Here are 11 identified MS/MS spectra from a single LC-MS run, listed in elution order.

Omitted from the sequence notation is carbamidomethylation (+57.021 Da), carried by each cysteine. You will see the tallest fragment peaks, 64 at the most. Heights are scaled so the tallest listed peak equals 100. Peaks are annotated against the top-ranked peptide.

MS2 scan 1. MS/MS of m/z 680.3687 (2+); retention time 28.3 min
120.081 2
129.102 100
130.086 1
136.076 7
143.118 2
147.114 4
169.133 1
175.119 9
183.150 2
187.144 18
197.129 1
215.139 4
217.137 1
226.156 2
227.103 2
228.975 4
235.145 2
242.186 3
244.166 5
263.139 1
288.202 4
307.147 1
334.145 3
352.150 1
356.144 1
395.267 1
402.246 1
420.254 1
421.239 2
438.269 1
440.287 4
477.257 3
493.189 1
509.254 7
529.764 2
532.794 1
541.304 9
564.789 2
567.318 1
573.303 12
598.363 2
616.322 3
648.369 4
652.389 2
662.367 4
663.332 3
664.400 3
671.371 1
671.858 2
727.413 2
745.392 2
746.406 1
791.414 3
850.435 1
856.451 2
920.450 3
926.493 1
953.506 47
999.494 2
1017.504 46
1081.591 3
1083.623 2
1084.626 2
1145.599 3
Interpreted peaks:
y1 +R	175.119
y3 +QV	402.246
y5 +LM[Oxidation]	662.367
y6 +E	791.414
y7 +E	920.450
y8 +P	1017.504
y8++	509.254
y9 +K	1145.599
y9++	573.303
b2 +TL	215.139
b4 +KP	440.287
y5-CH4SO	598.363
y6-CH4SO	727.413
y7-CH4SO	856.451
y8-CH4SO	953.506
y8-H2O	999.494
y8-CH4SO++	477.257
y9-CH4SO++	541.304
y9-NH3++	564.789
b2-H2O	197.129
a2	187.144
p-CH4SO++	648.369
p-NH3++	671.858
int(PEE)	356.144
What it could be: {"TLKPEELM[Oxidation]QVR": 0.99}
Calculated monoisotopic mass: 1358.7228 Da; Measured neutral mass: 1358.723 Da; Residues whose order the peaks leave open: T1-L2, L7-M8, Q9-V10

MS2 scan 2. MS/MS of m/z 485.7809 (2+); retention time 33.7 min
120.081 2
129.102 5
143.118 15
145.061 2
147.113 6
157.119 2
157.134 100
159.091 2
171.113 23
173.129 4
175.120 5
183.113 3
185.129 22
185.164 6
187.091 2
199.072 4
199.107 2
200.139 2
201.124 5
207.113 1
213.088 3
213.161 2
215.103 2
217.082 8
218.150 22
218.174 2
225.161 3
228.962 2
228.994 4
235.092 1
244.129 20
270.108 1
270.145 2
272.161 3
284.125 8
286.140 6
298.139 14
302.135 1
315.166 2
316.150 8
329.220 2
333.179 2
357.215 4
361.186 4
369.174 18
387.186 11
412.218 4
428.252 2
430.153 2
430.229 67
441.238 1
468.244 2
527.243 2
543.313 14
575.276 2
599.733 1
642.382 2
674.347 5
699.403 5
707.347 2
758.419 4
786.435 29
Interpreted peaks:
y1 +K	147.113
y2 +A	218.150
y3 +D	333.179
y4 +P	430.229
y5 +I	543.313
y6 +V	642.382
y7 +G	699.403
y8 +S	786.435
b2 +AI	185.129
b3 +S	272.161
b5 +GV	428.252
y1-H2O	129.102
y2-H2O	200.139
y2-NH3	201.124
y3-H2O	315.166
y3-NH3	316.150
y4-H2O	412.218
a2	157.134
int(SG)	145.061
int(VI-CO)	185.164
int(PD)	213.088
int(VI)	213.161
int(SGV)	244.129
int(PDA)	284.125
int(ISGV)	357.215
What it could be: {"AISGVIPDAK": 0.99}
Calculated monoisotopic mass: 969.5495 Da; Measured neutral mass: 969.547 Da; Residues whose order the peaks leave open: A1-I2

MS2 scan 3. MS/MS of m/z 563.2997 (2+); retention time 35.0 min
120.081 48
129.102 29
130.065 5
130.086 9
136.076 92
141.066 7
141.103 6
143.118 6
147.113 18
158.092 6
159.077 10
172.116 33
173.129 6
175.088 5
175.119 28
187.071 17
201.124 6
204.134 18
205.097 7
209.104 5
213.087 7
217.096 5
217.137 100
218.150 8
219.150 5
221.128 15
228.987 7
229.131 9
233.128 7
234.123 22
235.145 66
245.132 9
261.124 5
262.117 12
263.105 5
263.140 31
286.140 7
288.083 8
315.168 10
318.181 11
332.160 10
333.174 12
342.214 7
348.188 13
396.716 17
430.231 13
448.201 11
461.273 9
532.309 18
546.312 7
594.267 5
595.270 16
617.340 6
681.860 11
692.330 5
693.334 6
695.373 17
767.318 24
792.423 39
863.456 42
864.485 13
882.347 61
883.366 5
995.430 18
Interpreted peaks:
y1 +K	147.113
y2 +G	204.134
y4 +SG	348.188
y5 +L	461.273
y6 +A	532.309
y7 +Y	695.373
y8 +P	792.423
y8++	396.716
y9 +A	863.456
b2 +YV	263.140
y1-H2O	129.102
y1-NH3	130.086
a2	235.145
int(LSGG)	315.168
int(APY)	332.160
immonium Y	136.076
What it could be: {"YVAPYALSGGK": 0.99}
Calculated monoisotopic mass: 1124.5866 Da; Measured neutral mass: 1124.585 Da; Residues whose order the peaks leave open: Y1-V2, S8-G9

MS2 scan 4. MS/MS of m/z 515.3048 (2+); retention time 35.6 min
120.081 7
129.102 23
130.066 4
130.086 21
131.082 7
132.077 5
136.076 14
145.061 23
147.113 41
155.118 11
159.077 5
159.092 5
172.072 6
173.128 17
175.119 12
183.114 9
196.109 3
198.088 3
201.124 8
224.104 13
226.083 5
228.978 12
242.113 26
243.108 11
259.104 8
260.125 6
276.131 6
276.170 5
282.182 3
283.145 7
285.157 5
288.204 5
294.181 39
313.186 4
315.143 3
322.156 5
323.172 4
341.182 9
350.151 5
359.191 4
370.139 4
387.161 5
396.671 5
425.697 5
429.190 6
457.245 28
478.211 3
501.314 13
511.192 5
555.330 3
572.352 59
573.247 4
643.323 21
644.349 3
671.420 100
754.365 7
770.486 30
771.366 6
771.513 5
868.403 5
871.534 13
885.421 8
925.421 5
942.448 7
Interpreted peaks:
y1 +R	175.119
y2 +L	288.204
y4 +NV	501.314
y5 +A	572.352
y6 +V	671.420
y7 +V	770.486
y8 +T	871.534
b2 +AS	159.077
b3 +T	260.125
b4 +V	359.191
y5-NH3	555.330
b3-H2O	242.113
b4-H2O	341.182
a2	131.082
int(VAN)	285.157
What it could be: {"ASTVVANVLR": 0.99}
Calculated monoisotopic mass: 1028.5978 Da; Measured neutral mass: 1028.595 Da; Residues whose order the peaks leave open: A1-S2, N7-V8

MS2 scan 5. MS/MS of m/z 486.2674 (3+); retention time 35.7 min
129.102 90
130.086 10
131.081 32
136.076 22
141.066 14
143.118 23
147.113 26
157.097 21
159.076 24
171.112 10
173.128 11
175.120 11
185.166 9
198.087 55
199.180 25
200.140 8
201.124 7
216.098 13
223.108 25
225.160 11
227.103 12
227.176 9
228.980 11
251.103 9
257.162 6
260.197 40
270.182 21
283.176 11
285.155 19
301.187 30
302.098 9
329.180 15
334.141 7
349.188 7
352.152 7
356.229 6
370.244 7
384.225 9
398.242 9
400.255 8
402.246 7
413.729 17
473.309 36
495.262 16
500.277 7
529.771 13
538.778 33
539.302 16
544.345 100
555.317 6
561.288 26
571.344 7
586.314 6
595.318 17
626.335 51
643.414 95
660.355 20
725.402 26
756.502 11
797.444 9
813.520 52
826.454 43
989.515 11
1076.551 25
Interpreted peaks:
y1 +K	147.113
y2 +I	260.197
y5 +GED	561.288
y6 +V	660.355
y9++ +LPE	500.277
b5	571.344
b7 +PE	797.444
y1-H2O	129.102
y1-NH3	130.086
What it could be: {"VKTELPEVGEDIK": 0.90}
Calculated monoisotopic mass: 1455.7821 Da; Measured neutral mass: 1455.780 Da; Residues whose order the peaks leave open: V1-E4, P6-E7, G9-D11
Looks chimeric with: GTGLVAGGVLK (2+), giving b2 159.076, b3 216.098, b4 329.180, y5 473.309, y6 544.345, y7 643.414, y8 756.502, y9 813.520

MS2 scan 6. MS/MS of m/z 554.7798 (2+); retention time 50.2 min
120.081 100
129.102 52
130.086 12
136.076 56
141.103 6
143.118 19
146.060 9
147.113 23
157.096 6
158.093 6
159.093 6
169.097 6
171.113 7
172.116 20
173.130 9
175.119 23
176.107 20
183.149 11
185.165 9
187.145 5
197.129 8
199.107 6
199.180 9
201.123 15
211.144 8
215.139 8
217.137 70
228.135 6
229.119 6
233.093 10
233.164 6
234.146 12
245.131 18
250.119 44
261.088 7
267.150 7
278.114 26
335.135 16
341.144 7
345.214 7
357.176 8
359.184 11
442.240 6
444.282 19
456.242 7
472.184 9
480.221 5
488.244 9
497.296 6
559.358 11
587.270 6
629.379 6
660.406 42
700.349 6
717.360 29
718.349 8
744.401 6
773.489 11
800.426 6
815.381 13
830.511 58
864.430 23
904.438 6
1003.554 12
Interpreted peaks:
y1 +K	147.113
y6	717.360
y6++	359.184
y7 +F	864.430
b2 +MI	245.131
y1-H2O	129.102
y1-NH3	130.086
a2	217.137
int(PEN)	341.144
int(PENM)	472.184
immonium F	120.081
What it could be: {"MIFPENMVK": 0.90}
Calculated monoisotopic mass: 1107.5457 Da; Measured neutral mass: 1107.545 Da; Residues whose order the peaks leave open: M1-I2, P4-V8

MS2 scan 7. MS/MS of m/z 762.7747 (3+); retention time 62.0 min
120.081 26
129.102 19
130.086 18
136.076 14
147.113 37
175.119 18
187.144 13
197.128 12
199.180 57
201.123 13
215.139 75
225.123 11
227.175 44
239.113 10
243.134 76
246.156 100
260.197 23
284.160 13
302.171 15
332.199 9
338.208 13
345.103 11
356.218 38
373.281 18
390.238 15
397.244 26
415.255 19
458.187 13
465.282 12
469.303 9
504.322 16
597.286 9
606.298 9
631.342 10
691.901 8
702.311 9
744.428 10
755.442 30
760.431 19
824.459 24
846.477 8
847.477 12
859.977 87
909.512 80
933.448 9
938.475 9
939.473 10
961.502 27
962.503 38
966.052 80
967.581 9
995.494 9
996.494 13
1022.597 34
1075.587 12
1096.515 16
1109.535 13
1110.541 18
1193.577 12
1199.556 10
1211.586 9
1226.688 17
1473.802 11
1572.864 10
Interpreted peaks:
y1 +R	175.119
y2 +A	246.156
y7	755.442
y11	1226.688
y12++ +R	691.901
y13++ +H	760.431
y14++ +Q	824.459
y15++ +A	859.977
y16++ +V	909.512
y17++ +L	966.052
y18++ +I	1022.597
b2 +EL	243.134
b3 +I	356.218
b4 +L	469.303
b2-H2O	225.123
b3-H2O	338.208
a2	215.139
int(LI-CO)	199.180
int(LI)	227.175
immonium F	120.081
What it could be: {"ELILVAQHRPNLFPILADAR": 0.99}
Calculated monoisotopic mass: 2285.3008 Da; Measured neutral mass: 2285.302 Da; Residues whose order the peaks leave open: E1-L2, P10-F13, P14-D18

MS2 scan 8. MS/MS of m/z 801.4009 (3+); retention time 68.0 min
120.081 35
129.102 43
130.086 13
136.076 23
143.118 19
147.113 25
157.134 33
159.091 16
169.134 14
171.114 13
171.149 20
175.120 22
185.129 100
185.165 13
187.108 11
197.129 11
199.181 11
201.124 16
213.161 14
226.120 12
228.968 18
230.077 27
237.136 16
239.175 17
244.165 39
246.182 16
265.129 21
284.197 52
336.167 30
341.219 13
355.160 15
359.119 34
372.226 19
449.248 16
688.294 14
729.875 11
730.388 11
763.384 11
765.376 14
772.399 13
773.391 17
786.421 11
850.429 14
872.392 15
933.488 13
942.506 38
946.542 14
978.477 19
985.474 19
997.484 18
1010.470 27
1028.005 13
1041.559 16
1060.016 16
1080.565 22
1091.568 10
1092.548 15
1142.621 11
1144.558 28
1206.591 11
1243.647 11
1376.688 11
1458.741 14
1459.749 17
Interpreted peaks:
y1 +K	147.113
y2 +V	246.182
y7	765.376
y12	1206.591
y14 +GI	1376.688
y21++	1010.470
y22++ +V	1060.016
b2 +IA	185.129
b3 +V	284.197
y1-H2O	129.102
y1-NH3	130.086
y21-CH4SO++	978.477
y22-CH4SO++	1028.005
a2	157.134
What it could be: {"IAVVGSGTM[Oxidation]GHGIAEVAAMAGMEVK": 0.90}
Calculated monoisotopic mass: 2401.1804 Da; Measured neutral mass: 2401.181 Da; Residues whose order the peaks leave open: I1-A2, G5-H11, G12-I13, A14-A18, M19-E23

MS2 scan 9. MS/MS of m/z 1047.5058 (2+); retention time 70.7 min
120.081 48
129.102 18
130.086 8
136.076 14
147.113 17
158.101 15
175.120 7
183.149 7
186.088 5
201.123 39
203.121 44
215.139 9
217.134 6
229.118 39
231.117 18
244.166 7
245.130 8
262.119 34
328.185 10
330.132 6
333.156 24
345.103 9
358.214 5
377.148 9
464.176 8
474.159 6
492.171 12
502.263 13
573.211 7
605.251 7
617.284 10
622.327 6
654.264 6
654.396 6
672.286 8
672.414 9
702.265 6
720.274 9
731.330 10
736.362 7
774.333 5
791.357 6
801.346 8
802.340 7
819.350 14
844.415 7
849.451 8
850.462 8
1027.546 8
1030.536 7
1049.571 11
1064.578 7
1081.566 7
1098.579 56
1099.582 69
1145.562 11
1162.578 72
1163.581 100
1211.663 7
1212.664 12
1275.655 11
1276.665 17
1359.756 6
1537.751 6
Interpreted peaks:
y1 +K	147.113
y5	622.327
y6 +N	736.362
y7 +L	849.451
y10 +PTD	1162.578
y11 +I	1275.655
b2 +DL	229.118
b3 +V	328.185
b7	672.286
b8 +F	819.350
y1-H2O	129.102
y1-NH3	130.086
y10-CH4SO	1098.579
y10-NH3	1145.562
y11-CH4SO	1211.663
b7-H2O	654.264
b8-H2O	801.346
a2	201.123
a8	791.357
int(GGF)	262.119
int(VDD)	330.132
int(DDGG)	345.103
int(FIP)	358.214
int(DGGF)	377.148
immonium F	120.081
y7 isotope	850.462
y10-CH4SO isotope	1099.582
y10 isotope	1163.581
What it could be: {"DLVDDGGFIPTDLNM[Oxidation]QSIK": 0.99}
Calculated monoisotopic mass: 2092.9987 Da; Measured neutral mass: 2092.997 Da; Residues whose order the peaks leave open: D1-L2, D4-G7, P10-D12, M15-I18

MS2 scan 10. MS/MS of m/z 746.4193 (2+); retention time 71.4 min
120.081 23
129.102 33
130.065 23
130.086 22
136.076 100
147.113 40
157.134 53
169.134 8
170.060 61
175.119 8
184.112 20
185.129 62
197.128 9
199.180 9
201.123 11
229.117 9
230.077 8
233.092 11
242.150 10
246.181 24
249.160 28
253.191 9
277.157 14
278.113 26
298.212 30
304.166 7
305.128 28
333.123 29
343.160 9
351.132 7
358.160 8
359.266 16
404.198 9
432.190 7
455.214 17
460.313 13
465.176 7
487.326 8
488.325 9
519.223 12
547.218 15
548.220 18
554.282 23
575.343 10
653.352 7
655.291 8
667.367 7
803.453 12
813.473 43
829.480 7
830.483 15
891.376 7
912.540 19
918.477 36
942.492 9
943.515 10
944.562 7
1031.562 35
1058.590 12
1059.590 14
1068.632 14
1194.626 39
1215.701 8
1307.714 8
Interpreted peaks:
y1 +K	147.113
y2 +V	246.181
y3 +L	359.266
y4 +T	460.313
y5 +D	575.343
y7 +EV	803.453
y8 +D	918.477
y9 +L	1031.562
y10 +Y	1194.626
y11 +I	1307.714
b2 +AI	185.129
b3 +I	298.212
y1-H2O	129.102
y1-NH3	130.086
a2	157.134
int(LD-CO)	201.123
int(LD)	229.117
int(IY-CO)	249.160
int(IY)	277.157
int(LDE)	358.160
immonium Y	136.076
What it could be: {"AIIYLDEVDTLVK": 0.99}
Calculated monoisotopic mass: 1490.8232 Da; Measured neutral mass: 1490.824 Da; Residues whose order the peaks leave open: A1-I2, E7-V8

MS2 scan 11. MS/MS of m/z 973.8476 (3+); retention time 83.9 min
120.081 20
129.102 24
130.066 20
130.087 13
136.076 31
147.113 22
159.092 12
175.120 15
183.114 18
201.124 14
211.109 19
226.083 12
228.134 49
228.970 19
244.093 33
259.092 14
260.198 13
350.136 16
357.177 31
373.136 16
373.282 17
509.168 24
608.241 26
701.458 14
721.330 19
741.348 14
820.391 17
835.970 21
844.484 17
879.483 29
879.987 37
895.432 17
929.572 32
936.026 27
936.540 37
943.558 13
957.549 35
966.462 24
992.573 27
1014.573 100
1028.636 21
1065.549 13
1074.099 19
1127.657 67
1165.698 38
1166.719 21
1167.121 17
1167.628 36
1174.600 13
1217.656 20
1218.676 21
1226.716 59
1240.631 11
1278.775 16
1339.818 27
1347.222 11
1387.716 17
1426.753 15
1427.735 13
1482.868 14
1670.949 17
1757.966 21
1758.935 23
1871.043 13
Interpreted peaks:
y1 +K	147.113
y2 +L	260.198
y3 +L	373.282
y6 +SLQ	701.458
y8 +EV	929.572
y9 +V	1028.636
y10 +H	1165.698
y11 +L	1278.775
y13 +GF	1482.868
y15 +GM	1670.949
y15++	835.970
y16 +S	1757.966
y16++	879.483
y17 +L	1871.043
y17++	936.026
y18++ +L	992.573
y19++ +Y	1074.099
y21++ +GE	1167.121
y22++ +T	1217.656
b2 +IN	228.134
b3 +E	357.177
y1-H2O	129.102
y1-NH3	130.087
b2-NH3	211.109
int(GEY)	350.136
int(NEE)	373.136
immonium F	120.081
immonium Y	136.076
y16++ isotope	879.987
y21++ isotope	1167.628
What it could be: {"INEETGEYLLSGMGFLHVEVSLQLLK": 0.99}
Calculated monoisotopic mass: 2918.5099 Da; Measured neutral mass: 2918.521 Da; Residues whose order the peaks leave open: I1-N2, G6-E7, G12-M13, G14-F15, E19-V20, S21-Q23

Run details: Conditions of this sample: organism: Metallosphaera javensis; material: whole cells; treatment: none (host monoculture). Digestion of the proteins employed trypsin. Fragment spectra were generated by HCD and measured on Orbitrap Exploris 480.